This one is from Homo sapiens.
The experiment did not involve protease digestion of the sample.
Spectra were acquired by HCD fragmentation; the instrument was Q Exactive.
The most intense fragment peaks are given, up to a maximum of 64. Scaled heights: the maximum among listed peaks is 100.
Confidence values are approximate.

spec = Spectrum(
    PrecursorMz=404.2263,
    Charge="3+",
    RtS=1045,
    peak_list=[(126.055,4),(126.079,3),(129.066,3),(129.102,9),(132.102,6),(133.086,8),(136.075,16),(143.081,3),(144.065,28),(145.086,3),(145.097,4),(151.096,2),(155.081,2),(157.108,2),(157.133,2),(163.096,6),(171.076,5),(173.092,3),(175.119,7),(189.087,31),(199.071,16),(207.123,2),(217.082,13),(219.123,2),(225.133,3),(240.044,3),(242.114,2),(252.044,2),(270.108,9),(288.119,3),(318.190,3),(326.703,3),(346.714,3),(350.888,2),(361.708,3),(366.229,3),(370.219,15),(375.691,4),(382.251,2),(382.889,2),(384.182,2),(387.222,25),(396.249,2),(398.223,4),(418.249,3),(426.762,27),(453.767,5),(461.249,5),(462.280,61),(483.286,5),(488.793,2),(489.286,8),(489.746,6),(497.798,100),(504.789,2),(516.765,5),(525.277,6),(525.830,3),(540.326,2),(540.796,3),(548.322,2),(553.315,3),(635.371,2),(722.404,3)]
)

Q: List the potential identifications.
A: DTAALSHARLR
ID confidence: very strong

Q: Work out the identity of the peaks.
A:
143.081,int AA
145.097,int TA-CO
155.081,int TA-H2O
157.108,y1-H2O
173.092,int TA
175.119,y1
189.087,a2
199.071,b2-H2O
217.082,b2
270.108,b3-H2O
288.119,b3
318.190,y5-NH3²⁺
326.703,y5²⁺
361.708,y6-NH3²⁺
370.219,y6²⁺
398.223,p-H2O³⁺
418.249,y7-NH3²⁺
426.762,y7²⁺
453.767,y8-NH3²⁺
462.280,y8²⁺
488.793,y9-H2O²⁺
489.286,y9-NH3²⁺
497.798,y9²⁺
548.322,y10²⁺
635.371,y5-NH3
722.404,y6-NH3

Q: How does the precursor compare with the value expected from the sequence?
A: Expected m/z 404.2265; deviation -0.6 ppm.

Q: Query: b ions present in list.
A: b2 and b3.